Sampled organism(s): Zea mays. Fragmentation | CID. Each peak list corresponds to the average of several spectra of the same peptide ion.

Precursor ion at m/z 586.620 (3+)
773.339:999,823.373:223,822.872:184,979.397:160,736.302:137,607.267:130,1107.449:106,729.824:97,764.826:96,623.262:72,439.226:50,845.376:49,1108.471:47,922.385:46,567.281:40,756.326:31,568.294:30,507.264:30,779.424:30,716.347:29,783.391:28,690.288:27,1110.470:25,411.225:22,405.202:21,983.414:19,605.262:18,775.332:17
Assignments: 405.20: y3, 607.27: y5, 736.30: y6, 922.39: y7, 979.40: y8, 1107.45: y9, 729.82: y12^2, 773.34: y13^2, 822.87: y14^2, 779.42: b7, 764.83: y13-NH3^2, 567.28: b10-H2O^2, 439.23: int(STLH), 823.37: y14^2 isotope, 1108.47: y9 isotope
Proposed peptide: LVSTLHQGWESDETR (confidence 99%)
Modifications: none; Elemental formula: C75H116N22O27; Monoisotopic mass: 1756.8380 Da; Share of listed intensity explained: 86%